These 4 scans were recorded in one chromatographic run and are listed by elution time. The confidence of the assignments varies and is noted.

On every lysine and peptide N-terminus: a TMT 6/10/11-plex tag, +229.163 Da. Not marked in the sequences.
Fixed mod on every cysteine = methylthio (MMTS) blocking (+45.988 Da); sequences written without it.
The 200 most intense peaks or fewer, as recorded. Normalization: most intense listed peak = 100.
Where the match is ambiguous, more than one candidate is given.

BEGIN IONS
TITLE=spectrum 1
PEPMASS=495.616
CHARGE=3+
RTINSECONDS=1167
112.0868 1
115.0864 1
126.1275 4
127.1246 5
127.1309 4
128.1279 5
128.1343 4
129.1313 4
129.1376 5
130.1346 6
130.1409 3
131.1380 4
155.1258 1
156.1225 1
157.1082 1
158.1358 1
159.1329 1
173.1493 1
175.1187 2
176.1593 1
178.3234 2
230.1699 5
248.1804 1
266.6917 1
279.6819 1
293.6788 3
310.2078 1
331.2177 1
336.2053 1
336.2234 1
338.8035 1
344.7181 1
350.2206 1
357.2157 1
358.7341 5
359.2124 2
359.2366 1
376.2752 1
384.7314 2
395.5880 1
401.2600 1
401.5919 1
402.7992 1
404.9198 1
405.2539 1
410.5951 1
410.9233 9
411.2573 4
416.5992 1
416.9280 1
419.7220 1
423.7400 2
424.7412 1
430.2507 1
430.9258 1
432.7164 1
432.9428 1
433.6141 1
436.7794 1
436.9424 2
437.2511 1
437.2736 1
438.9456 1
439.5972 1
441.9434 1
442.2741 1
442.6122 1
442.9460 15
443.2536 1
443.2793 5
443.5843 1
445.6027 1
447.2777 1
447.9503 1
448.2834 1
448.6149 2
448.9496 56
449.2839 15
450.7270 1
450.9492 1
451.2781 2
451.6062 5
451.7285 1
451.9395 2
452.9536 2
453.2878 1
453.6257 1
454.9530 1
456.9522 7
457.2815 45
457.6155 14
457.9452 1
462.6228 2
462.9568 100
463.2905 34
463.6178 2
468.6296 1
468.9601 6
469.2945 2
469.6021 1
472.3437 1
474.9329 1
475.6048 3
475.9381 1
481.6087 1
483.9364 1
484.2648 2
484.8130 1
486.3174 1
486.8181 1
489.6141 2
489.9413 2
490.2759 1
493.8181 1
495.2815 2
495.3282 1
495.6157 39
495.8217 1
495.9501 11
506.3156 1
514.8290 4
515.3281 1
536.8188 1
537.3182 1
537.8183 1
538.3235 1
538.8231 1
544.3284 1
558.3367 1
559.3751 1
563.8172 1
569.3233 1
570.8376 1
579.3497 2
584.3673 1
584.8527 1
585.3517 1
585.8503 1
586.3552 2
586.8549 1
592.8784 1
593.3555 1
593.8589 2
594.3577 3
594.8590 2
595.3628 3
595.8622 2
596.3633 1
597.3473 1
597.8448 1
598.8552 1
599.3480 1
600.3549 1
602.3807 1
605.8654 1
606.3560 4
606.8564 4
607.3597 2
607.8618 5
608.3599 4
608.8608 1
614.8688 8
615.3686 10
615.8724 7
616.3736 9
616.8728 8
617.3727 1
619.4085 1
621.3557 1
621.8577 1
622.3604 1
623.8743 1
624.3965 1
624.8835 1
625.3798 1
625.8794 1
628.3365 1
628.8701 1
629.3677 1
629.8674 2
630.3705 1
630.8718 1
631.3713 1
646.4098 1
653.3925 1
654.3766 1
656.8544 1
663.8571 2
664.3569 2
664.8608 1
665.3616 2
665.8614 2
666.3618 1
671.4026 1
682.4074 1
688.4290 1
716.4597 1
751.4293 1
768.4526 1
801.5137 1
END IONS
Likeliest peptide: EARLS(+79.97)SKR [likely] or EARLSS(+79.97)KR [long shot]
Species: Mus musculus
Fragment assignments for the first candidate: R-NH3 immonium = 112.09 | reporter ion = 126.13 | reporter ion = 127.12 | reporter ion = 127.13 | reporter ion = 128.13 | reporter ion = 128.13 | reporter ion = 129.13 | reporter ion = 129.14 | reporter ion = 130.13 | reporter ion = 130.14 | reporter ion = 131.14 | y1-H2O = 157.11 | y1 = 175.12 | tag ion = 230.17 | y2++ = 266.69 | b3++ = 293.68 | y3++ = 310.21 | a1 = 331.22 | y4-H3PO4++ = 344.72 | b4++ = 350.22 | b1 = 359.21 | b5-H3PO4++ = 384.73 | y5-H3PO4++ = 401.26 | b2 = 430.25 | precursor-H3PO4+++ = 462.96 | precursor-H3PO4+++ 13C = 463.29 | precursor-H2O+++ = 489.61 | precursor-NH3+++ = 489.94 | precursor-NH3+++ 13C = 490.28 | precursor+++ = 495.62 | precursor+++ 13C = 495.95 | y7-H3PO4++ = 514.83 | y7-H3PO4++ 13C = 515.33 | y7++ = 563.82 | b3-NH3 = 569.32 | b3 = 586.36 | y3-NH3 = 602.38 | y3 = 619.41 | b4-NH3 = 682.41 | y4-H3PO4 = 688.43 | b5-H3PO4 = 768.45 | y5-H3PO4 = 801.51

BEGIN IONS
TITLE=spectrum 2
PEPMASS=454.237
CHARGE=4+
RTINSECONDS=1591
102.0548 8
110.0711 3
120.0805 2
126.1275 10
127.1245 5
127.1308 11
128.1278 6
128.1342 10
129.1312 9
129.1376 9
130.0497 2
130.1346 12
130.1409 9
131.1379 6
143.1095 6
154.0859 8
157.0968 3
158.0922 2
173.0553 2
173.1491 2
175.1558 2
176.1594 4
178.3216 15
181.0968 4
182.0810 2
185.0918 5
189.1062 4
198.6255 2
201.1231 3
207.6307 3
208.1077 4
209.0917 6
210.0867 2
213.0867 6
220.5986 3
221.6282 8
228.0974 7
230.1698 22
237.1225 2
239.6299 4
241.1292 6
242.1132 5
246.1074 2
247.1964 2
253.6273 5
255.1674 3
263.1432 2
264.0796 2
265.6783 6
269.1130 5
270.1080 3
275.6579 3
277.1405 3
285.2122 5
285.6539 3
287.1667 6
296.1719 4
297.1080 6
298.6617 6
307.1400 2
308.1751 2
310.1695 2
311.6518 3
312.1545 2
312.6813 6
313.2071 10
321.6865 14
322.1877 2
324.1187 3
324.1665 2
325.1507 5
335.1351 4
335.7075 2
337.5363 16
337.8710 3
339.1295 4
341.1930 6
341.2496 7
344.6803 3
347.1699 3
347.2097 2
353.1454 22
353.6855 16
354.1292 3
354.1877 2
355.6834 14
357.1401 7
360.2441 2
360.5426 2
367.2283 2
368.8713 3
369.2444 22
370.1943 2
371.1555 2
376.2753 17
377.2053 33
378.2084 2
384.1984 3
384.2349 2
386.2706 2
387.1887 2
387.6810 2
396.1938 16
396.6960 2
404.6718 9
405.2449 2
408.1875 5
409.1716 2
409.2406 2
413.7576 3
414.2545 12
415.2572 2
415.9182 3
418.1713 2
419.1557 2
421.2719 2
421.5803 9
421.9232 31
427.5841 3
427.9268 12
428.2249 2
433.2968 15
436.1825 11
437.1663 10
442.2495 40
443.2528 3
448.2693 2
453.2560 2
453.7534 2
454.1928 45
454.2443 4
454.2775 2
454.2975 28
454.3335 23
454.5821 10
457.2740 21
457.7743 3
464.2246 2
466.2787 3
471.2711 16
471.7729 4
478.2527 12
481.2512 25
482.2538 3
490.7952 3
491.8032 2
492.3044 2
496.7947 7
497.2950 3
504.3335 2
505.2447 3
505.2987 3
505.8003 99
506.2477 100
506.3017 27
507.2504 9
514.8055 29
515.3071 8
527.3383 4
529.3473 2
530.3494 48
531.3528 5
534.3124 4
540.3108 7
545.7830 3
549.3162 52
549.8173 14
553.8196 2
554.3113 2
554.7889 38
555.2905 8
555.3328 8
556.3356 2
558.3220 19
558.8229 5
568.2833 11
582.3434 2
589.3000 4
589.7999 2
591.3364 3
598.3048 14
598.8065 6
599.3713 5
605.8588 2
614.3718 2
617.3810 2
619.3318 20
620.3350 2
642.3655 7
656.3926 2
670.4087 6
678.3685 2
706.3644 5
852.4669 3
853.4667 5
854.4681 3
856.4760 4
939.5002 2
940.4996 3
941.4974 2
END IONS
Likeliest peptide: M(+15.99)ELSPSRAS(+79.97)PGK [near certain]
Elemental formula: C68[13C]8H131N18[15N]2O26PS | Species: Mus musculus | Order not fixed by the main ion series: P5-S9
Fragment assignments: E immonium = 102.05 | reporter ion = 126.13 | reporter ion = 127.12 | reporter ion = 127.13 | reporter ion = 128.13 | reporter ion = 128.13 | reporter ion = 129.13 | reporter ion = 129.14 | reporter ion = 130.13 | reporter ion = 130.14 | reporter ion = 131.14 | internal SP-CO = 157.10 | internal SP = 185.09 | internal LS = 201.12 | tag ion = 230.17 | y3++ = 265.68 | y5-H3PO4++ = 335.71 | internal PSR = 341.19 | y8+++ = 370.19 | y1 = 376.28 | b1 = 377.21 | b1 13C = 378.21 | y6-H3PO4++ = 413.76 | internal SPSR = 428.22 | y2 = 433.30 | b2-CH4SO = 442.25 | b2-CH4SO 13C = 443.25 | y7-H3PO4++ = 457.27 | y7-H3PO4++ 13C = 457.77 | a2 = 478.25 | y8-H3PO4++ = 505.80 | b2 = 506.25 | y8-H3PO4++ 13C = 506.30 | b2 13C = 507.25 | y3 = 530.35 | y3 13C = 531.35 | y8-H2O++ = 545.78 | y9-H3PO4++ = 549.32 | y9-H3PO4++ 13C = 549.82 | y8++ = 554.79 | y8++ 13C = 555.29 | b3-CH4SO = 555.33 | b3-CH4SO 13C = 556.34 | y9-H2O++ = 589.30 | y9-H2O++ 13C = 589.80 | a3 = 591.34 | y9++ = 598.30 | y9++ 13C = 598.81 | y4-H3PO4 = 599.37 | y10-H3PO4++ = 605.86 | b3 = 619.33 | b3 13C = 620.34 | b4-CH4SO = 642.37 | y5-H3PO4 = 670.41 | a4 = 678.37 | b4 = 706.36

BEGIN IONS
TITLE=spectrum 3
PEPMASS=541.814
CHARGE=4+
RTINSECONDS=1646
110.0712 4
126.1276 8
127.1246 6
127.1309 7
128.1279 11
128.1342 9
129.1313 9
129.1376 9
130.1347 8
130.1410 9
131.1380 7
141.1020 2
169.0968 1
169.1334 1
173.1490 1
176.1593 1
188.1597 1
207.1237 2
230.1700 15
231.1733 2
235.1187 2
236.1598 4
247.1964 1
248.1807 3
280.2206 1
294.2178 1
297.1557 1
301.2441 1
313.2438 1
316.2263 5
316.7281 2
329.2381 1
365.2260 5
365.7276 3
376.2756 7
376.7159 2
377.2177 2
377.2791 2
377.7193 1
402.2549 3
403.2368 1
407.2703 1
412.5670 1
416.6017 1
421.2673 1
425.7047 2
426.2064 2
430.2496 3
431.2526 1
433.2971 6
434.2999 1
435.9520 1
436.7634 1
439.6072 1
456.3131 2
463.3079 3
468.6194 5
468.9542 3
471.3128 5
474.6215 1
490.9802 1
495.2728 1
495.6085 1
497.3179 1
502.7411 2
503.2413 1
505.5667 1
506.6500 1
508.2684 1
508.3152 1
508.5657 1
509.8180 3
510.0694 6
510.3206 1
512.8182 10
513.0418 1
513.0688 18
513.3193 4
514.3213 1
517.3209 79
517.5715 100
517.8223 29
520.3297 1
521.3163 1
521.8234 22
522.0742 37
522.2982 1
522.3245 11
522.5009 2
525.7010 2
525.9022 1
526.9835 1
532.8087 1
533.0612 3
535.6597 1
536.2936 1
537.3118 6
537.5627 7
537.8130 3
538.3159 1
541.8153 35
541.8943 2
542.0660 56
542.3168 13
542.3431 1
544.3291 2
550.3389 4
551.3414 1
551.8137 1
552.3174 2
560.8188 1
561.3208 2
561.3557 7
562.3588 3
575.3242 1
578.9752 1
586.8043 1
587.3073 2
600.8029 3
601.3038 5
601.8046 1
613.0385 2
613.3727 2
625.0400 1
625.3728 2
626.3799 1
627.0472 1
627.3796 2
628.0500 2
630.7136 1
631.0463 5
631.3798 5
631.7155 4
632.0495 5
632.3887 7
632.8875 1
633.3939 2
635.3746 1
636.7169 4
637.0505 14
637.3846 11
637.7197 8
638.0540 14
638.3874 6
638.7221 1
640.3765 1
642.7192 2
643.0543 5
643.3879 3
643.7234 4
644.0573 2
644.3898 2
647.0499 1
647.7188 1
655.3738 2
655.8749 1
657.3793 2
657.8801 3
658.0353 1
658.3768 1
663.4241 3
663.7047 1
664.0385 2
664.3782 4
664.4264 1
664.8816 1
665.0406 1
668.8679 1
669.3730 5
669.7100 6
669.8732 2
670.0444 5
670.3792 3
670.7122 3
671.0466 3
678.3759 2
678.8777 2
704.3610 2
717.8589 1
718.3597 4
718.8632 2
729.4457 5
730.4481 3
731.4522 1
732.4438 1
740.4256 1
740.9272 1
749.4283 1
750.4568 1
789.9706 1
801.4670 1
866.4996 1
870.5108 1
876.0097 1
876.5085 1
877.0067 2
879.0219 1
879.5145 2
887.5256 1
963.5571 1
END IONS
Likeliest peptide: KSESKSS(+79.97)ISSK [toss-up] or KSESKS(+79.97)SISSK [long shot] or KSES(+79.97)KSSISSK [long shot]
Species: Mus musculus
Fragment assignments for the first candidate: reporter ion = 126.13 | reporter ion = 127.12 | reporter ion = 127.13 | reporter ion = 128.13 | reporter ion = 128.13 | reporter ion = 129.13 | reporter ion = 129.14 | reporter ion = 130.13 | reporter ion = 130.14 | reporter ion = 131.14 | tag ion = 230.17 | tag ion 13C = 231.17 | b1++ = 294.22 | y1 = 376.28 | y1 13C = 377.28 | b3++ = 402.25 | b5+++ = 416.60 | b4-H2O++ = 436.76 | y2 = 463.31 | precursor-H3PO4++++ = 517.32 | precursor-H3PO4++++ 13C = 517.57 | precursor-H3PO4++++ 13C2 = 517.82 | precursor-H2O++++ = 537.31 | precursor-NH3++++ = 537.56 | precursor-NH3++++ 13C = 537.81 | precursor++++ = 541.82 | precursor++++ 13C = 542.07 | precursor++++ 13C2 = 542.32 | y3 = 550.34 | y3 13C = 551.34 | y8-H3PO4++ = 632.39 | y8-H3PO4++ 13C = 632.89 | y4 = 663.42 | y5-H3PO4 = 732.44 | y10-H3PO4++ = 740.43 | y10-H3PO4++ 13C = 740.93

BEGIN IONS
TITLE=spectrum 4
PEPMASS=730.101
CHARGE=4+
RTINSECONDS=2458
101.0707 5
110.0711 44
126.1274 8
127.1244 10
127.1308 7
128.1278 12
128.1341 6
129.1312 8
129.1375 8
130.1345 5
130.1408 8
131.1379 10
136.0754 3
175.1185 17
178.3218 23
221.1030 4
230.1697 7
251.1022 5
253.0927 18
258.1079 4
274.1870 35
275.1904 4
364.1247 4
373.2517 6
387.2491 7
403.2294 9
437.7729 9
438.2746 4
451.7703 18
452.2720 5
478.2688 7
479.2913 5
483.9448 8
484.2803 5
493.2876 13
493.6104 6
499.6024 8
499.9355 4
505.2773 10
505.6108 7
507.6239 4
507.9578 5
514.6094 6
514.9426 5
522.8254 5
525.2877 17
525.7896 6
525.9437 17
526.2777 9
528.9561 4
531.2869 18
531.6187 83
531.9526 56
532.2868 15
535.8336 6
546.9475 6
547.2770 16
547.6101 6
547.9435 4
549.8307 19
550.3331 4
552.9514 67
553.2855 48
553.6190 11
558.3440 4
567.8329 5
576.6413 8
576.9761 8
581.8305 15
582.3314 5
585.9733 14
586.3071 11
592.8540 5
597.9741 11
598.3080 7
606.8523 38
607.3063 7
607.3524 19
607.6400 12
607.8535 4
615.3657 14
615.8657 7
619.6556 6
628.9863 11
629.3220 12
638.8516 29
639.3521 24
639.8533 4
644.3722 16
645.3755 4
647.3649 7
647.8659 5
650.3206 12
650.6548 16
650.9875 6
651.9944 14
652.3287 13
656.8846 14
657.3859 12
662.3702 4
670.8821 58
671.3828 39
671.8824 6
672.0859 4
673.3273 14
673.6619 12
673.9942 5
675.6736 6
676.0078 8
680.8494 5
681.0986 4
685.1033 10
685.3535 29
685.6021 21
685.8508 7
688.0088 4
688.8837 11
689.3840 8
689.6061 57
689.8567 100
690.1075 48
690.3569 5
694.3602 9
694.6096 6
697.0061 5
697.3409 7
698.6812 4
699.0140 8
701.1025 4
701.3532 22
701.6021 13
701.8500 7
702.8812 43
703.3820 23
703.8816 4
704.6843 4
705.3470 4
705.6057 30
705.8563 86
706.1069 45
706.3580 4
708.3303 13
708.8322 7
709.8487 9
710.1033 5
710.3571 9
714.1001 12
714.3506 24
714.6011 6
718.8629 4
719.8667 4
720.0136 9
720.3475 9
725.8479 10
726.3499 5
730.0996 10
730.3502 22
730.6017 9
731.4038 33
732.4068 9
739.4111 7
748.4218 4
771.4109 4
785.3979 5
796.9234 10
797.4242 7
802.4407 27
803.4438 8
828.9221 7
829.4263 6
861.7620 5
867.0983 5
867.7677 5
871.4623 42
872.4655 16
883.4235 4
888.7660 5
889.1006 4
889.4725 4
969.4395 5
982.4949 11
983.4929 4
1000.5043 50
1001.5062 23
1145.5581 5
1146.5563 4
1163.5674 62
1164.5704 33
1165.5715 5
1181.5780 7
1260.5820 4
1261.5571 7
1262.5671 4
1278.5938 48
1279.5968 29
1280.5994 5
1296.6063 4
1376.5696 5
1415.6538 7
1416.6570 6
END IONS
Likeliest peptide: GKEEM(+15.99)LNQHDYES(+79.97)ASLQEVR [very likely] or GKEEM(+15.99)LNQHDYESAS(+79.97)LQEVR [long shot]
Elemental formula: C114[13C]8H196N31[15N]2O45PS | Species: Mus musculus | Order not fixed by the main ion series: G1-E3, A14-S15
Fragment assignments for the first candidate: Q immonium = 101.07 | H immonium = 110.07 | reporter ion = 126.13 | reporter ion = 127.12 | reporter ion = 127.13 | reporter ion = 128.13 | reporter ion = 128.13 | reporter ion = 129.13 | reporter ion = 129.14 | reporter ion = 130.13 | reporter ion = 130.14 | reporter ion = 131.14 | Y immonium = 136.08 | y1 = 175.12 | tag ion = 230.17 | y2 = 274.19 | y2 13C = 275.19 | b3++ = 387.25 | y3 = 403.23 | b4++ = 451.77 | b4++ 13C = 452.27 | b9+++ = 514.61 | b9+++ 13C = 514.94 | b5++ = 525.29 | b5++ 13C = 525.79 | y4 = 531.29 | b10+++ = 552.95 | b10+++ 13C = 553.29 | b10+++ 13C2 = 553.62 | b6++ = 581.83 | b6++ 13C = 582.33 | b11+++ = 607.31 | b11+++ 13C = 607.64 | b7++ = 638.85 | b7++ 13C = 639.35 | b7++ 13C2 = 639.85 | y5 = 644.37 | y5 13C = 645.38 | b12+++ = 650.32 | b12+++ 13C = 650.65 | b12+++ 13C2 = 650.99 | b8++ = 702.88 | b8++ 13C = 703.38 | b8++ 13C2 = 703.88 | precursor-H3PO4++++ = 705.61 | precursor-H3PO4++++ 13C = 705.86 | precursor-H3PO4++++ 13C2 = 706.11 | precursor-H3PO4++++ 13C3 = 706.36 | y12-H3PO4++ = 708.33 | y12-H3PO4++ 13C = 708.83 | precursor-CH4SO++++ = 714.10 | precursor-CH4SO++++ 13C = 714.35 | precursor-CH4SO++++ 13C2 = 714.60 | precursor-NH3++++ = 725.85 | precursor++++ = 730.10 | precursor++++ 13C = 730.35 | precursor++++ 13C2 = 730.60 | b9++ = 771.41 | y7 = 802.44 | y7 13C = 803.44 | b10++ = 828.92 | b10++ 13C = 829.43 | y8-H3PO4 = 871.46 | y8-H3PO4 13C = 872.47 | y8 = 969.44 | y9-H3PO4 = 1000.50 | y9-H3PO4 13C = 1001.51 | y10-H3PO4 = 1163.57 | y10-H3PO4 13C = 1164.57 | y10-H3PO4 13C2 = 1165.57 | y11-H3PO4 = 1278.59 | y11-H3PO4 13C = 1279.60 | y11-H3PO4 13C2 = 1280.60 | y11 = 1376.57 | y12-H3PO4 = 1415.65 | y12-H3PO4 13C = 1416.66

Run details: The specimen is from Mus musculus. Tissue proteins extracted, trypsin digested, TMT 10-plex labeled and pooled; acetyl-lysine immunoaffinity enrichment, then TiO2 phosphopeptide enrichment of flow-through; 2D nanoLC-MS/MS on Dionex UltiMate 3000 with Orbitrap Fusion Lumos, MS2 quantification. Experimental condition: strain: C57BL/6J; material: quadriceps muscle; extract: TiO2 phosphopeptide enrichment (acetyl-lysine flow-through); sex: female; mixed groups: young, aged, aged + Corylin, pooled reference. Digestion was done with trypsin. MS/MS acquired on Orbitrap Fusion Lumos.